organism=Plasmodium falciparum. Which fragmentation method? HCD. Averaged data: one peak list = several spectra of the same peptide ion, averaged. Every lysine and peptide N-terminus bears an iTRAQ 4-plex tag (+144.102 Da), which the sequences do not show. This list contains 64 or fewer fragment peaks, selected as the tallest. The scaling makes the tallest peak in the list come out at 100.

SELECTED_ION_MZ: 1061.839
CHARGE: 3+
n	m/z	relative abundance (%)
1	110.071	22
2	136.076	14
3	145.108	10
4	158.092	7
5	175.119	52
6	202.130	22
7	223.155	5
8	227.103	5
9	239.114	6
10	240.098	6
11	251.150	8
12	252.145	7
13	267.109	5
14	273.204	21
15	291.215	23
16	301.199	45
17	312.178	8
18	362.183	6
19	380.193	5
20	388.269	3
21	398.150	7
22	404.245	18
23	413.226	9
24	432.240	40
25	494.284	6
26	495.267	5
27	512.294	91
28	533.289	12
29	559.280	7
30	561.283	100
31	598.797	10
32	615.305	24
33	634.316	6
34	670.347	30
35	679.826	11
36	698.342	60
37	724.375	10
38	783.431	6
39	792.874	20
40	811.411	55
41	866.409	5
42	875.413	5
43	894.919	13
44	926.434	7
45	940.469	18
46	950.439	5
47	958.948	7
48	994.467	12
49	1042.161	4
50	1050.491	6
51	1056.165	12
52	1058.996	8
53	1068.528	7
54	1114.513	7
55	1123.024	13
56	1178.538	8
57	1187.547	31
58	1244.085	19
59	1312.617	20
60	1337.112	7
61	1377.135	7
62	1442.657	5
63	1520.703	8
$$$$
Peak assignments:
175.119,y1 +R
312.178,y2 +H
413.226,y3 +T
512.294,y4 +V
724.375,y6 +PD
926.434,y8 +DS
615.305,y10++ +FR
679.826,y11++ +E
792.874,y13++ +PE
866.409,y14++ +F
894.919,y15++ +G
958.948,y16++ +Q
994.467,y17++ +A
202.130,b1 +G
301.199,b2 +V
432.240,b3 +M
561.283,b4 +E
698.342,b5 +H
940.469,b7 +LE
1068.528,b8 +Q
598.797,b9++ +Q
634.316,b10++ +A
158.092,y1-NH3
494.284,y4-H2O
495.267,y4-NH3
950.439,y16-NH3++
1377.135,b23-H2O++
273.204,a2
404.245,a3
533.289,a4
670.347,a5
1056.165,p-NH3+++
223.155,int HL-CO
227.103,int PE
239.114,int TH
251.150,int HL
267.109,int EH
362.183,int EHL-H2O
380.193,int EHL
398.150,int MEH
110.071,imm. H
145.108,whole tag
Proposed sequence: GVMEHLEQQAQGFPEEFRDSPDVTHR
Confidence: near certain
Chemical formula: C134[13C]3H207N40[15N]O45S | Monoisotopic mass: 3182.4961 Da | Bond coverage: 20 of 25